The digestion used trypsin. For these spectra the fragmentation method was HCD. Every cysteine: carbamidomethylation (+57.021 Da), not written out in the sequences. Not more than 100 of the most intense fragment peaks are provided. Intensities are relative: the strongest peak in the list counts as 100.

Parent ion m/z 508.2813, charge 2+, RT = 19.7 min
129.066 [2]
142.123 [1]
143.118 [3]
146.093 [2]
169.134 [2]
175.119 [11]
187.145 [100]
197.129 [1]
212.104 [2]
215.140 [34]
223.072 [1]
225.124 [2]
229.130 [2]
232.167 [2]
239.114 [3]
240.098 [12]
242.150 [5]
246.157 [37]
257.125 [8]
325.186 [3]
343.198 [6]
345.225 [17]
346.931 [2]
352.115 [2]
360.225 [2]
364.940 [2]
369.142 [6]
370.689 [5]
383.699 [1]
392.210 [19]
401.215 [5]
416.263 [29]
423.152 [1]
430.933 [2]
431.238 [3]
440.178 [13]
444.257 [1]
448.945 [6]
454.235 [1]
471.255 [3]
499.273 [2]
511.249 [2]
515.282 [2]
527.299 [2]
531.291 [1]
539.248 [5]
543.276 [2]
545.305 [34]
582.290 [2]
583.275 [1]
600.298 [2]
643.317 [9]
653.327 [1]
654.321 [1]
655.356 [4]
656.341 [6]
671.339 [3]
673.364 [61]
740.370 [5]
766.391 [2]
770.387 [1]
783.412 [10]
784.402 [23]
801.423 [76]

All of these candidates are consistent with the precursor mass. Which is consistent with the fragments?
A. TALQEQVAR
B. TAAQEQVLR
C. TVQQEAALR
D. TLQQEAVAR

TLQQEAVAR, option D.

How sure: almost certain
Fragment matches: 175.119 [y1]; 187.145 [a2]; 197.129 [b2-H2O]; 215.140 [b2]; 229.130 [y2-NH3]; 242.150 [internal LQ]; 246.157 [y2]; 257.125 [internal QQ]; 325.186 [b3-H2O]; 343.198 [b3]; 345.225 [y3]; 392.210 [y7-H2O++]; 401.215 [y7++]; 416.263 [y4]; 454.235 [b4-NH3]; 471.255 [b4]; 499.273 [prec-H2O++]; 527.299 [y5-H2O]; 545.305 [y5]; 582.290 [b5-H2O]; 583.275 [b5-NH3]; 600.298 [b5]; 653.327 [b6-H2O]; 655.356 [y6-H2O]; 656.341 [y6-NH3]; 671.339 [b6]; 673.364 [y6]; 783.412 [y7-H2O]; 784.402 [y7-NH3]; 801.423 [y7]